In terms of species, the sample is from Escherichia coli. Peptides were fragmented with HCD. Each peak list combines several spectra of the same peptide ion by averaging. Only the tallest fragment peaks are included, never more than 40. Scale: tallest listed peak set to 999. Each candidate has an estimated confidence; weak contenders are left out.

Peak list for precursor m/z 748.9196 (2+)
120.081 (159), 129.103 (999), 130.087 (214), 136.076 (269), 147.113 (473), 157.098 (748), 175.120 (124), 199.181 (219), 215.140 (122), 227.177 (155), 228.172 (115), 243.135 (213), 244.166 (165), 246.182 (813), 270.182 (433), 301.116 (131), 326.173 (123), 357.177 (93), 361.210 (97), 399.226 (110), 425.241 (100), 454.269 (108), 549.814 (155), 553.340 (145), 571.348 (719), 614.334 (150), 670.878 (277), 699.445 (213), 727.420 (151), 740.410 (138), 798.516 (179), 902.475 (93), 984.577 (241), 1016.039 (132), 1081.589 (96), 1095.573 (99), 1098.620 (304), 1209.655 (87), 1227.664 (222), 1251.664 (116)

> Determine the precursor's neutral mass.
Mass (neutral) 1495.825 Da, computed as (m/z − 1.00728) × 2.

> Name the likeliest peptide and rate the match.
(carb)-ILENGEVKPLDVK
Estimated confidence: 0.99
Close rivals: n/a

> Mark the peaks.
129.103 a1+
130.087 y1-NH3+
147.113 y1+
157.098 b1+
215.140 LE-CO internal
228.172 y2-H2O+
243.135 LE internal
246.182 y2+
270.182 b2+
301.116 ENG internal
326.173 PLD internal
357.177 LEN internal
361.210 y3+
399.226 b3+
425.241 PLDV internal
454.269 EVKP internal
549.814 y10++
553.340 y5-H2O+
571.348 y5+
614.334 y11++
670.878 y12++
699.445 y6+
740.410 precursor-NH3++
798.516 y7+
984.577 y9+
1081.589 y10-NH3+
1098.620 y10+
1209.655 y11-H2O+
1227.664 y11+
1251.664 b11+

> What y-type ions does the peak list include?
y1, y2, y3, y5, y6, y7, y9, y10, y11 and y12.

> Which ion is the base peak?
m/z 129.103 = a1+; the first residue (I), charge 1+, minus CO.

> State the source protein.
Co-chaperonin GroES (groES, P0A6F9), residues 48 to 60.

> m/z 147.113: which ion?
The peak at m/z 147.113 comes from y1+, that is, the last residue (K), charge 1+.